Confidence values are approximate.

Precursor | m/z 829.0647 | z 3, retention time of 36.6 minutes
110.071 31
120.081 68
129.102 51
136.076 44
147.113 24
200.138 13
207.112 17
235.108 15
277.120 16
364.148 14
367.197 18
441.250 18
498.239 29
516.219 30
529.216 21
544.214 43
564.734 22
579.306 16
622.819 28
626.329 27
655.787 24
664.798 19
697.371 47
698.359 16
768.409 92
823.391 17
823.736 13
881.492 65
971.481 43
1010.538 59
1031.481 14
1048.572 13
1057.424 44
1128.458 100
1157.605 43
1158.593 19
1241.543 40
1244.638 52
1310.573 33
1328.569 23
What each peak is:
147.11 → y1 +K
367.20 → y3 +GY
498.24 → y4 +M
626.33 → y5 +K
697.37 → y6 +A
768.41 → y7 +A
881.49 → y8 +L
441.25 → y8++
1010.54 → y9 +E
1157.61 → y10 +F
579.31 → y10++
1244.64 → y11 +S
622.82 → y11++
971.48 → y18++
544.21 → b5
1057.42 → b10
529.22 → b10++
1128.46 → b11 +A
564.73 → b11++
1241.54 → b12 +L
1328.57 → b13 +S
664.80 → b13++
129.10 → y1-H2O
1310.57 → b13-H2O
655.79 → b13-H2O++
516.22 → a5
823.39 → p-NH3+++
200.14 → AK internal
207.11 → SF-CO internal
235.11 → SF internal
277.12 → FE internal
364.15 → SFE internal
110.07 → imm(H)
120.08 → imm(F)
136.08 → imm(Y)
Best hit: DGSFHPVDSDALSFELAAKMGYK
Match probability: 99%
Other possibilities: none in contention
PTMs: none
Formula: C111H165N27O36S
Calculated monoisotopic mass: 2484.1631 Da
Bonds covered: 13 of 22
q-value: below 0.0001
Source protein: Elongation factor G (fusA, F0REZ0)
Organism: Cellulophaga lytica
Observed mass: 2484.172 Da
Order not fixed by the main ion series: D1-H5, P6-D10, G21-Y22

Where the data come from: The study's record names Cellulophaga lytica and Pseudosulfitobacter pseudonitzschiae. Sample conditions: material: cells from agar colonies; medium: RMAR agar (1.2% agar). Protein cleavage by trypsin. Measured on Orbitrap Exploris 480 (HCD).